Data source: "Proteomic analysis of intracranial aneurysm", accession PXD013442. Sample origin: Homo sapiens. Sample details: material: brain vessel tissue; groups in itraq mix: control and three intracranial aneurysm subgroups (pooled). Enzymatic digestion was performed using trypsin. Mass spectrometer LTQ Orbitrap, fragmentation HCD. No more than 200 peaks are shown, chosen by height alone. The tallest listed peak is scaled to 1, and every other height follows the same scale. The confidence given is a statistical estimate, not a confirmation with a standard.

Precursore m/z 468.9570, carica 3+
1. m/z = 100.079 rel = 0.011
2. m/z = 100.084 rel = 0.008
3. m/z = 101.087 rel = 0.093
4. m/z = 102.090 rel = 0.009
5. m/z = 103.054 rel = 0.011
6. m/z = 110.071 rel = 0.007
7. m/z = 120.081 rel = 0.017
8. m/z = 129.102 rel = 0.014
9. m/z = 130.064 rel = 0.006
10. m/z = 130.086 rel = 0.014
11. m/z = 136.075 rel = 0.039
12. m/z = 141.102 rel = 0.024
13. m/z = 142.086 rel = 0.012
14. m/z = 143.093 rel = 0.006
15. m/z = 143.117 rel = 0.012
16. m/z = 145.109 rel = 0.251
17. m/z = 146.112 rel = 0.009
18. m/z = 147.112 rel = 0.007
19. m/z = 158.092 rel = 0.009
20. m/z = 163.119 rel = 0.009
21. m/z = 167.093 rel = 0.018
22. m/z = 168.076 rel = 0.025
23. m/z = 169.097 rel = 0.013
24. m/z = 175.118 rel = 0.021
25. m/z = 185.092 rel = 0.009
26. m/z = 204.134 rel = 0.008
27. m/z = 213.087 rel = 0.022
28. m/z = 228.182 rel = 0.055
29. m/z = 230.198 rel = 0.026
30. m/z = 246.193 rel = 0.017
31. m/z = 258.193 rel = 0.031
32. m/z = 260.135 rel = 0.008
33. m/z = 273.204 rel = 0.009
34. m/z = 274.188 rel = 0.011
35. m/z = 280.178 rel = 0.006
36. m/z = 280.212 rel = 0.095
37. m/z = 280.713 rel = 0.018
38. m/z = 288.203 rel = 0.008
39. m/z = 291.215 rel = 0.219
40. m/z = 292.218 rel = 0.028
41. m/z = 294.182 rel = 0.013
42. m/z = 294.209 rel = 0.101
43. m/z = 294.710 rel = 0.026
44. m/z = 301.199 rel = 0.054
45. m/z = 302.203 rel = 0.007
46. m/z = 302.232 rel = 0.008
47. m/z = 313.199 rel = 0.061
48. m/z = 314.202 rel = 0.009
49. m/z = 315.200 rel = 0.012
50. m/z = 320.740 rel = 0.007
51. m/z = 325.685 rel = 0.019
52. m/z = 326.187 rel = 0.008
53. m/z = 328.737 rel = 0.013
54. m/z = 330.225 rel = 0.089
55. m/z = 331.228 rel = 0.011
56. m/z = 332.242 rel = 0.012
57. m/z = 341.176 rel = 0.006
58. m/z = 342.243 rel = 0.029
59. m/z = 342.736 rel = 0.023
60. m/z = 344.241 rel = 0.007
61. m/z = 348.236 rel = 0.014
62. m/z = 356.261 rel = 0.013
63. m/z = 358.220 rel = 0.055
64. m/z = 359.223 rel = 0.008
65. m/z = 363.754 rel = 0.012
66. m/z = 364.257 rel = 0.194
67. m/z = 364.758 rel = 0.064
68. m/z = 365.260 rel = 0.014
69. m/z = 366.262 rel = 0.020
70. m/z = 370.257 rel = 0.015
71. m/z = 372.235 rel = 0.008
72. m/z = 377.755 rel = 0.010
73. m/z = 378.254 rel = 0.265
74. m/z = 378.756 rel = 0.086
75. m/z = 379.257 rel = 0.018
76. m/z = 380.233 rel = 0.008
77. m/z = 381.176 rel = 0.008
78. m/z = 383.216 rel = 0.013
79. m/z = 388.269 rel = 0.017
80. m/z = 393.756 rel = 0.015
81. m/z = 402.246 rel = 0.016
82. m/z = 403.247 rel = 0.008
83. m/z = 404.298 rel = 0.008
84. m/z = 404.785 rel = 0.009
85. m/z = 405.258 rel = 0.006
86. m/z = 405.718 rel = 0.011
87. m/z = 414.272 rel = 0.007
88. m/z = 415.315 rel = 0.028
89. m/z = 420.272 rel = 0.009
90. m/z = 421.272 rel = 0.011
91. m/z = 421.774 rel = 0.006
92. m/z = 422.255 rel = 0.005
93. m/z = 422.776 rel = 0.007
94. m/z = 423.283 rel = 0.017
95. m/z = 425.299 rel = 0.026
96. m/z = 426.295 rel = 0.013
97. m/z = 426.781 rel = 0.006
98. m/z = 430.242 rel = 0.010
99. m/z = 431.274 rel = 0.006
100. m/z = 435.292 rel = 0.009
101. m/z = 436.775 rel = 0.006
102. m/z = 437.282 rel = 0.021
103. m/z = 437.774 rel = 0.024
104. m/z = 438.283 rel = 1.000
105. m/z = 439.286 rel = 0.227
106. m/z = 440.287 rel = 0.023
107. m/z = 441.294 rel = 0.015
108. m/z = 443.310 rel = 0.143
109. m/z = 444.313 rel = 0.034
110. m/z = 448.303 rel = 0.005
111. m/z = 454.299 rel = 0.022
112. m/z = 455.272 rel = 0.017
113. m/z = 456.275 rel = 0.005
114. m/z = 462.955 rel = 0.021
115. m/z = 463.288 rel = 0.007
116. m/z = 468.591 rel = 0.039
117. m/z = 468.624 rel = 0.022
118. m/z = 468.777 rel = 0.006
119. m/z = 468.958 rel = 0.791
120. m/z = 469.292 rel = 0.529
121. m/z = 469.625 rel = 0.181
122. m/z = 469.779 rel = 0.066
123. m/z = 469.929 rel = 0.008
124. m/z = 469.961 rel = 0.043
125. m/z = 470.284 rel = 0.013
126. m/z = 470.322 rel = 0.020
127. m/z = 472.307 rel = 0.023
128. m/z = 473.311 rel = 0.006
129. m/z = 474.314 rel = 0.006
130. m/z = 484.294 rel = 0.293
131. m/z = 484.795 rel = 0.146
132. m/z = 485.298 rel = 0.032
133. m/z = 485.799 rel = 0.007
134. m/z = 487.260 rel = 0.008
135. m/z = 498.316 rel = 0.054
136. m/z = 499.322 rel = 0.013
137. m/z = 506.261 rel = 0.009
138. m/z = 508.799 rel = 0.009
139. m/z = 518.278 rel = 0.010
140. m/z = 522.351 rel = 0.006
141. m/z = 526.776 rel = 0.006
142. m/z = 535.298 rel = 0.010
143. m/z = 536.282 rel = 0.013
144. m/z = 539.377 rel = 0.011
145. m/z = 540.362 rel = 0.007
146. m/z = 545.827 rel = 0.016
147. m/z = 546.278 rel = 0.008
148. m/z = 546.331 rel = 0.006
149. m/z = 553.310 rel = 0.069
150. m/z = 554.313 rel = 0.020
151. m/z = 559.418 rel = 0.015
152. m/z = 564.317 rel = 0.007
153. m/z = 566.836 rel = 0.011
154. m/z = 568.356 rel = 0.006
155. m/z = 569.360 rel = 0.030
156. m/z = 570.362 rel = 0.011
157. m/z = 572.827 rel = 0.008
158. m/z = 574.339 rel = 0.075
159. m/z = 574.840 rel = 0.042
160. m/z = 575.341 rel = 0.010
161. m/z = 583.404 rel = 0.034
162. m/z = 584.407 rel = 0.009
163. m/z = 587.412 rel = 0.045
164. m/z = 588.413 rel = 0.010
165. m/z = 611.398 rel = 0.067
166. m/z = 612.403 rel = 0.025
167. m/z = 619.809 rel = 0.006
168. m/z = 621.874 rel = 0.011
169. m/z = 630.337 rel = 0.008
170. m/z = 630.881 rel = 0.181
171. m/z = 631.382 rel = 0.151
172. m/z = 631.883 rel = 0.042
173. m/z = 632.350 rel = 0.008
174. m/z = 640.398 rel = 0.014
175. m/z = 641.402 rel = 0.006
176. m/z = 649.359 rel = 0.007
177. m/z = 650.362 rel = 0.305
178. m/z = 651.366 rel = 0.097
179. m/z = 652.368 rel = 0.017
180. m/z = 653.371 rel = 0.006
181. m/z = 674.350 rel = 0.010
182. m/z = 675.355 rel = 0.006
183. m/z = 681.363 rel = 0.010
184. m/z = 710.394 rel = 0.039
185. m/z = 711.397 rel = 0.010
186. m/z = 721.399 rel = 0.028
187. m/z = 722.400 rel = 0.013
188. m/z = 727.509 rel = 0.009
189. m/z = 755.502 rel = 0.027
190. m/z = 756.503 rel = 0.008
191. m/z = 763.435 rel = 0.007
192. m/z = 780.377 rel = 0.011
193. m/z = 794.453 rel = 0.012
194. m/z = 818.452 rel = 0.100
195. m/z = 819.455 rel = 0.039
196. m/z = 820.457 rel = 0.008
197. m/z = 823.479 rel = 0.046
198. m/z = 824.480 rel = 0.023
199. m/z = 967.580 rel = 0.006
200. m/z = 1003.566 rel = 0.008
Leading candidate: (itraq4)-IGK(itraq4)PAPDFK(itraq4) (99%)
Mods: an iTRAQ 4-plex tag on the N-terminus, an iTRAQ 4-plex tag on K3 and an iTRAQ 4-plex tag on K9 | Calculated monoisotopic mass: 1403.8502 Da | Intensity explained: 67% | Backbone bonds with an ion: 8 of 8 | From protein: Peroxiredoxin-2 (PRDX2, P32119) | Position in protein: 8-16 | Residues the ladder does not order: none
Assigned peaks:
120.081,imm F
141.102,int(PA-CO)
145.109,intact tag
146.112,intact tag M+1
169.097,int(PA)
185.092,int(PD-CO)
213.087,int(PD)
230.198,a1
258.193,b1
273.204,y1-H2O
274.188,y1-NH3
291.215,y1
292.218,y1 M+1
294.209,b3++
294.710,b3++ M+1
302.232,int(GK(itraq4)-CO)
325.685,y4++
326.187,y4++ M+1
330.225,int(GK(itraq4))
331.228,int(GK(itraq4)) M+1
342.736,b4++
370.257,int(K(itraq4)P)
378.254,b5++
378.756,b5++ M+1
379.257,b5++ M+2
381.176,int(PAPD)
420.272,y2-H2O
426.781,b6++
438.283,y2
439.286,y2 M+1
440.287,y2 M+2
441.294,int(K(itraq4)PA)
462.955,prec-H2O+++
463.288,prec-H2O+++ M+1
468.958,prec+++
469.292,prec+++ M+1
469.625,prec+++ M+2
469.961,prec+++ M+3
484.294,b7++
484.795,b7++ M+1
485.298,b7++ M+2
485.799,b7++ M+3
498.316,int(GK(itraq4)PA)
499.322,int(GK(itraq4)PA) M+1
535.298,y3-H2O
536.282,y3-NH3
545.827,y7++
546.331,y7++ M+1
553.310,y3
554.313,y3 M+1
559.418,a3
574.339,y8++
574.840,y8++ M+1
575.341,y8++ M+2
587.412,b3
588.413,b3 M+1
632.350,y4-H2O
650.362,y4
651.366,y4 M+1
652.368,y4 M+2
653.371,y4 M+3
721.399,y5
722.400,y5 M+1
727.509,a5
755.502,b5
756.503,b5 M+1
818.452,y6
819.455,y6 M+1
820.457,y6 M+2
967.580,b7